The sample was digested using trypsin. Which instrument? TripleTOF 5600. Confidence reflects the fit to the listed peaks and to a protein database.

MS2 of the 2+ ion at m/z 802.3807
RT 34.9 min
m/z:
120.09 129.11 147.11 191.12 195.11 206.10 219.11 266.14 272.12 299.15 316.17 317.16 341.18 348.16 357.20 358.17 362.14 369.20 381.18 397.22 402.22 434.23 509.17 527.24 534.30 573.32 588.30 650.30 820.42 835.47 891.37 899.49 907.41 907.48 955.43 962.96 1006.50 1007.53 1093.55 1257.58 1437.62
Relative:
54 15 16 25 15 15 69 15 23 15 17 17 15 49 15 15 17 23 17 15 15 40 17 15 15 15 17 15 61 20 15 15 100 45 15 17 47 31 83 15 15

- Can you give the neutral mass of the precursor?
  1602.747 Da [(m/z − 1.00728) × 2].

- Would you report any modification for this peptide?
  No, none.

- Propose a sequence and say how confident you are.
  FAEYSVSGLTDASEK [0.99]

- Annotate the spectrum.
  907.41	y9
1093.55	y11
219.11	b2
820.42	y8
348.16	b3
1006.50	y10
434.23	y4
191.12	a2
147.11	y1
129.11	y1-H2O
650.30	y6

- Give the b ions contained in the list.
  b2 and b3.

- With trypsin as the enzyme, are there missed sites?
  The peptide contains none.

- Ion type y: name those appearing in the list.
  y1, y4, y6, y8, y9, y10 and y11.

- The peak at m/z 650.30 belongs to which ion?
  The signal at m/z 650.30 corresponds to y6, namely the last 6 residues (TDASEK), charge 1+.